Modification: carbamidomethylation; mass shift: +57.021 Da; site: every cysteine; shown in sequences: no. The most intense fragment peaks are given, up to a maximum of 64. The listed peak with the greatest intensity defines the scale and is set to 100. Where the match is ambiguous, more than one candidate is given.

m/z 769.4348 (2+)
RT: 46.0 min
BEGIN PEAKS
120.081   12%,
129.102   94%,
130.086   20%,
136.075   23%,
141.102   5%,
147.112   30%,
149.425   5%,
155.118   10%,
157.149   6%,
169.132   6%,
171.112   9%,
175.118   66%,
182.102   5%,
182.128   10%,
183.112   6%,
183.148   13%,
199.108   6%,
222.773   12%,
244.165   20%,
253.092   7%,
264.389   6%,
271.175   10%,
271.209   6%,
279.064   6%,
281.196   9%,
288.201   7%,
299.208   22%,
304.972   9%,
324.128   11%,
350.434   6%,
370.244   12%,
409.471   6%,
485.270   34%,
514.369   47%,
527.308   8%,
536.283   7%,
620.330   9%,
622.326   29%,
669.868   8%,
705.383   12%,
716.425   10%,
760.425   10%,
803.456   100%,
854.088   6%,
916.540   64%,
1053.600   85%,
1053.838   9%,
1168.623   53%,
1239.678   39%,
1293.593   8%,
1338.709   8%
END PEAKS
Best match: KAVADHLSSDLILR
Confidence in the match: 99%
Mods: none; Chemical formula: C67H116N20O21; Monoisotopic mass: 1536.8624 Da; Precursor mass error: -4.8 ppm; Cleavages seen: 11 of 13; Source protein: RNA helicase (Ddx43, D3Z6P9); Precursor neutral mass: 1536.855 Da
Fragment assignments: 171.112 internal AV; 175.118 y1; 182.128 b2-H2O; 183.112 b2-NH3; 253.092 internal DH; 271.175 y2-NH3; 271.209 a3; 281.196 b3-H2O; 288.201 y2; 299.208 b3; 324.128 internal ADH; 370.244 b4; 485.270 b5; 514.369 y4; 527.308 y9^2; 620.330 y11^2; 622.326 b6; 669.868 y12^2; 705.383 y13^2; 716.425 y6; 760.425 precursor-H2O^2; 803.456 y7; 916.540 y8; 1053.600 y9; 1168.623 y10; 1239.678 y11; 1338.709 y12

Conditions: Taxonomy: Mus musculus. The sample: material: male germ cells; fraction: fraction 3. Digest: trypsin. The instrument in this experiment was Q Exactive HF; ions were fragmented by HCD.